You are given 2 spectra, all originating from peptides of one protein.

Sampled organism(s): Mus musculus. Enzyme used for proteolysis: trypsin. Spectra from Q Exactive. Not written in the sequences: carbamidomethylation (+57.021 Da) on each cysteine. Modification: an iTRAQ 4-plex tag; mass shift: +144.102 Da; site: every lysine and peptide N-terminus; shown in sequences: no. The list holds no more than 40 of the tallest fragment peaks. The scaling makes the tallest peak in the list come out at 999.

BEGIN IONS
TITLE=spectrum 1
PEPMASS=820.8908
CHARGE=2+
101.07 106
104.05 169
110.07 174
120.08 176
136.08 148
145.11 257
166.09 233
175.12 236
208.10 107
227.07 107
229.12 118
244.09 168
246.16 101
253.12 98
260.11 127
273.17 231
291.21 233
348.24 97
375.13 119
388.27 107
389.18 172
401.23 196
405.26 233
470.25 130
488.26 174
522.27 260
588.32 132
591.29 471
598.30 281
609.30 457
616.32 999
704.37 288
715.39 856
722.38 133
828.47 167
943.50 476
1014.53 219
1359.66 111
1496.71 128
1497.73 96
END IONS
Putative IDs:
* QQSQVLDAMQDSF [near certain]
Fragment ions: y1 = 166.09, y2 = 253.12, b1 = 273.17, b2 = 401.23, b3 = 488.26, b4 = 616.32, b5 = 715.39, b6 = 828.47, b7 = 943.50, b8 = 1014.53, b3-18 = 470.25, b4-18 = 598.30, a4 = 588.32, LD internal = 229.12, QD internal = 244.09, MQ internal = 260.11, MQD internal = 375.13, immonium Q = 101.07, immonium M = 104.05, immonium F = 120.08, whole tag = 145.11

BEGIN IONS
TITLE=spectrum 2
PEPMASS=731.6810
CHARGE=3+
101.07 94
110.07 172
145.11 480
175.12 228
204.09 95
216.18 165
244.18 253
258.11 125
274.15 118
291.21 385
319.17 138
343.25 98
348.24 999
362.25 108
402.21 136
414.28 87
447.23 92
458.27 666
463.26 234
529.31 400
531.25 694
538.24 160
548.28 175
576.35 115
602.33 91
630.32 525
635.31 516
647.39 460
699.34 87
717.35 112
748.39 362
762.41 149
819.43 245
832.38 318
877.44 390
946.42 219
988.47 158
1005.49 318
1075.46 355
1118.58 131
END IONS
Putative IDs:
* EQEVSDNELQELSTQGSR [near certain]
Fragment ions: y1 = 175.12, y3 = 319.17, y4 = 447.23, y5 = 548.28, y6 = 635.31, y7 = 748.39, y8 = 877.44, y9 = 1005.49, y10 = 1118.58, b1 = 274.15, b2 = 402.21, b3 = 531.25, b4 = 630.32, b5 = 717.35, b6 = 832.38, b7 = 946.42, b8 = 1075.46, y9-17 = 988.47, b5-18 = 699.34, a4 = 602.33, QE internal = 258.11, immonium Q = 101.07, whole tag = 145.11

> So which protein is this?
Clusterin (Clu, Q06890).

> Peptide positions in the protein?
EQEVSDNELQELSTQGSR (22-39), QQSQVLDAMQDSF (167-179).

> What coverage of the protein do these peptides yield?
Out of 448 residues, 31; that is 7%.